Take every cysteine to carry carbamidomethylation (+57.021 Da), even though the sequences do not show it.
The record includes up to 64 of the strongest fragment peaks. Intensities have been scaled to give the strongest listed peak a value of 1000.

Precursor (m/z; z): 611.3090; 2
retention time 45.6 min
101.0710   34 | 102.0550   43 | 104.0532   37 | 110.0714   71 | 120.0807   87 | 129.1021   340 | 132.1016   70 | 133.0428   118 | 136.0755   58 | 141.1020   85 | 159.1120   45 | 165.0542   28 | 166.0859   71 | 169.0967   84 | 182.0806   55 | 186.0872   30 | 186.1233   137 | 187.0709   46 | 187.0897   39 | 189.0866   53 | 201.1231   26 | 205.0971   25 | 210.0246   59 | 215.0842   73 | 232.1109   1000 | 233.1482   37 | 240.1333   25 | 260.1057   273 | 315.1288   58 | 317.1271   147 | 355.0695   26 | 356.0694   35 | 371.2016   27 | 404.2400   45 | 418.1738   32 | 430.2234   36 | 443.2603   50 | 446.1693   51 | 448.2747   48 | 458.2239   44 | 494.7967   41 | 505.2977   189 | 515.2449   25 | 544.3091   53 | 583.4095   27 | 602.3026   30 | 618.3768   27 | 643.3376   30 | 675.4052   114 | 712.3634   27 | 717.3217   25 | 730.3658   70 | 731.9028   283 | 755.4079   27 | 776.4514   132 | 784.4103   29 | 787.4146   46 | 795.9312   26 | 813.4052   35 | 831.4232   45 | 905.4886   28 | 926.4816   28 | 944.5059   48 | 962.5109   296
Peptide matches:
#1 CVGETGLGKSTL | 50%
#2 CVGETGIGKSTL | 50%
Labelled peaks (top candidate): 102.06 (immonium E), 132.10 (y1), 133.04 (a1), 186.12 (GK internal), 187.07 (GE internal), 189.09 (ST internal), 232.11 (a2), 233.15 (y2), 260.11 (b2), 317.13 (b3), 418.17 (a4), 446.17 (b4), 448.27 (y4), 505.30 (y5), 602.30 (parent-H2O²⁺), 618.38 (y6), 675.41 (y7), 717.32 (b7), 776.45 (y8), 905.49 (y9), 944.51 (y10-H2O), 962.51 (y10)

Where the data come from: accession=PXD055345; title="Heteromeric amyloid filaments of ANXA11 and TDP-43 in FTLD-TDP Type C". The sample is from Homo sapiens. The sample: material: prefrontal cortex, sarkosyl-insoluble filament extract; clinical group: FTLD-TDP type C; extract: sarkosyl-insoluble, chymotrypsin digest; fraction: 1. The sample was digested using chymotrypsin. Instrument: Q Exactive Plus, HCD.